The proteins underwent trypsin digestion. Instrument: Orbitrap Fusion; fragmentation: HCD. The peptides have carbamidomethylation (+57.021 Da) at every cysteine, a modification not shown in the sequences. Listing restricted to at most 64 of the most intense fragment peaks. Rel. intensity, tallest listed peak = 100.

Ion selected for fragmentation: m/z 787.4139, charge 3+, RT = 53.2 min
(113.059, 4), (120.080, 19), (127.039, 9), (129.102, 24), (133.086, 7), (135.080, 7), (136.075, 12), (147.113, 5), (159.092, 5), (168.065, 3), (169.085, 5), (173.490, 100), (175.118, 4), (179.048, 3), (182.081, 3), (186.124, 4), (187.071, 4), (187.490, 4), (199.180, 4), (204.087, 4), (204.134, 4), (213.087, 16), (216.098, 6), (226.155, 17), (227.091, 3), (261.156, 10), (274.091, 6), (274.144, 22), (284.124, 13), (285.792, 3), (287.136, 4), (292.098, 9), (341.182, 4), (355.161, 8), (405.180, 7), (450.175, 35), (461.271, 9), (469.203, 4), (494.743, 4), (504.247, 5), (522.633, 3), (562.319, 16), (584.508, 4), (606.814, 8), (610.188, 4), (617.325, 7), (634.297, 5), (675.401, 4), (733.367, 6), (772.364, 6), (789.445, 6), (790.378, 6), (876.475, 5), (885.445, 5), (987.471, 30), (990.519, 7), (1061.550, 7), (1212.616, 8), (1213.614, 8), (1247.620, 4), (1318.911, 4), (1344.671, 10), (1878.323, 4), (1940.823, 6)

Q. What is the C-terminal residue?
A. Lysine, written K.

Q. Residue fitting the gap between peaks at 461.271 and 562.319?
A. Observed 101.048, residue mass 101.048, matched to threonine (T).

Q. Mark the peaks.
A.
147.113 → y(1)+ +K
204.134 → y(2)+ +G
261.156 → y(3)+ +G
461.271 → y(5)+ +SI
562.319 → y(6)+ +T
675.401 → y(7)+ +I
789.445 → y(8)+ +N
876.475 → y(9)+ +S
990.519 → y(10)+ +N
1061.550 → y(11)+ +A
1247.620 → y(13)+ +DA
1344.671 → y(14)+ +P
292.098 → b(3)+ +SGM[Oxidation]
405.180 → b(4)+ +L
504.247 → b(5)+ +V
790.378 → b(8)+ +NTA
129.102 → y(1)-H2O+
186.124 → y(2)-H2O+
341.182 → b(4)-CH4SO+
772.364 → b(8)-H2O+
885.445 → b(9)-H2O+
284.124 → PDA internal
287.136 → NTA internal
355.161 → PDAA internal
469.203 → PDAAN internal

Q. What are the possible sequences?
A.
1. SGM[Oxidation]LVNTALLPDAANSNITSIGGK - 0.99

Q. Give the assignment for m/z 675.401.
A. m/z 675.401 = y(7)+; the last 7 residues (ITSIGGK), charge 1+.

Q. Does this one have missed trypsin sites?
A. None present.

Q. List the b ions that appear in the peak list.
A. b3, b4, b5 and b8.